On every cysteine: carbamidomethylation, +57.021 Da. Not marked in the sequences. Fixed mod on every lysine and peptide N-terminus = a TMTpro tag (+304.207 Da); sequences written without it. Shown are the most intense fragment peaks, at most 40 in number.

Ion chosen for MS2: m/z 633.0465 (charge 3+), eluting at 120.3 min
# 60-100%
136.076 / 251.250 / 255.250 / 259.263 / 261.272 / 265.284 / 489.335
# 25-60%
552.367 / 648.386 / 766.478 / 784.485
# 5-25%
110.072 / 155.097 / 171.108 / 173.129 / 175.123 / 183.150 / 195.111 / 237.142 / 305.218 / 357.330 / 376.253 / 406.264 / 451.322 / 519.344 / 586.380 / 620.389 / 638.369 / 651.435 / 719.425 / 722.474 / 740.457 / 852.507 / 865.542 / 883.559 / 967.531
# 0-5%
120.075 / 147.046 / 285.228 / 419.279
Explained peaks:
  451.322 y1 +K
  552.367 y2 +T
  651.435 y3 +V
  722.474 y4 +A
  376.253 b1 +A
  489.335 b2 +L
  586.380 b3 +P
  784.485 b5 +PT
  883.559 b6 +V
  766.478 b5-H2O
  865.542 b6-H2O
  136.076 Imm-Y
Proposed sequence: ALPPTVYEAVTK
Reliability: almost certain
Modified residues: only the fixed ones; Share of listed intensity explained: 37%; Cleavages seen: 9 of 11; Neutral mass: 1896.118 Da; Order not shown by the fragments: P4-T5, Y7-E8

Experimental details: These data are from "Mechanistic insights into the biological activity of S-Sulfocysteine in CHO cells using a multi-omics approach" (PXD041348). Material from Cricetulus griseus was analysed. The sample: run type: fraction series; strain: CHO-K1 GS; material: cells; extract: tryptic peptides, high pH reversed-phase fraction; fraction: fraction 3. Protease for the digest: trypsin. MS used: timsTOF Pro.